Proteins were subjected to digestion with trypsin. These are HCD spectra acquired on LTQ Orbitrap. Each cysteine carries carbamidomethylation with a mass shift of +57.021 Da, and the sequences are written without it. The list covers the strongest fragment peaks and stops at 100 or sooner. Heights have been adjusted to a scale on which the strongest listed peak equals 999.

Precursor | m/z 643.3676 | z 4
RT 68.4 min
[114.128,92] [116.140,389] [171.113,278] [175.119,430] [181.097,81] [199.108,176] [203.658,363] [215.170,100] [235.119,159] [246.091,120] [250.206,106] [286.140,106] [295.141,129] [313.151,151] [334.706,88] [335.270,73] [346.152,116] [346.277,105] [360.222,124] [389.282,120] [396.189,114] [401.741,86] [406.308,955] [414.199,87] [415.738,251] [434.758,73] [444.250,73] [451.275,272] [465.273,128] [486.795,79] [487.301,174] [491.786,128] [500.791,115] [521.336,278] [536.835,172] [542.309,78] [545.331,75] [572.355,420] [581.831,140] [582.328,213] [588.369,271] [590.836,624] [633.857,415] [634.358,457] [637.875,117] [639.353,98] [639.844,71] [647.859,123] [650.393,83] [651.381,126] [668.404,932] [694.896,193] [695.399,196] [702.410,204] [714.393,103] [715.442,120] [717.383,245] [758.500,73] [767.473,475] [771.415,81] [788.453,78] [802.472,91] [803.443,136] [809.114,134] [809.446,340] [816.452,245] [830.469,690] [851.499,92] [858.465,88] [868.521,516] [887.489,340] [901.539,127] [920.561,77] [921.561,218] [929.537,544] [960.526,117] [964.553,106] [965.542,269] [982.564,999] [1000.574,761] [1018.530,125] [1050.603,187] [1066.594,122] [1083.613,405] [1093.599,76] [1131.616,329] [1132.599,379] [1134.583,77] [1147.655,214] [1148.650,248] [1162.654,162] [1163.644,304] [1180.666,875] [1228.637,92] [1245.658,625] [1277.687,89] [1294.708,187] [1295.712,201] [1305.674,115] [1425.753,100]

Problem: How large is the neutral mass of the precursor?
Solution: First m/z − 1.00728, then × 4: 2569.441 Da.

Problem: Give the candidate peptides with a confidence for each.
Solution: (me2+4)-LIGDAAK(me2+4)NQVAMNPTNTVFDAK(me2+4)R (0.90)

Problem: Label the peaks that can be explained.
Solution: 175.119 (y(1)), 335.270 (y(2)), 406.308 (y(3)), 203.658 (y(3)^2+), 521.336 (y(4)), 668.404 (y(5)), 334.706 (y(5)^2+), 767.473 (y(6)), 868.521 (y(7)), 982.564 (y(8)), 491.786 (y(8)^2+), 1083.613 (y(9)), 542.309 (y(9)^2+), 1180.666 (y(10)), 590.836 (y(10)^2+), 1294.708 (y(11)), 647.859 (y(11)^2+), 1425.753 (y(12)), 771.415 (y(21)^3+), 809.114 (y(22)^3+), 389.282 (y(3)-NH3), 650.393 (y(5)-H2O), 651.381 (y(5)-NH3), 851.499 (y(7)-NH3), 964.553 (y(8)-H2O), 965.542 (y(8)-NH3), 1066.594 (y(9)-NH3), 1162.654 (y(10)-H2O), 1163.644 (y(10)-NH3), 581.831 (y(10)-H2O^2+), 582.328 (y(10)-NH3^2+), 1277.687 (y(11)-NH3), 171.113 (int IG), 181.097 (int PT-H2O), 199.108 (int PT), 246.091 (int MN), 286.140 (int IGD), 295.141 (int NPT-H2O), 313.151 (int NPT), 414.199 (int PTNT), 809.446 (y(22)^3+ isotope), 1295.712 (y(11) isotope)

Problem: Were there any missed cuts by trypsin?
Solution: Missed cleavages: none.

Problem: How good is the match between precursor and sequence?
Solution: Against the calculated m/z of 643.3683, the error is -1.0 ppm.

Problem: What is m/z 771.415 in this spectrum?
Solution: m/z 771.415 is identified as y(21)^3+, representing the last 21 residues (GDAAKNQVAMNPTNTVFDAKR), charge 3+.

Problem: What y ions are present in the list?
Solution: y1, y2, y3, y4, y5, y6, y7, y8, y9, y10, y11, y12, y21 and y22.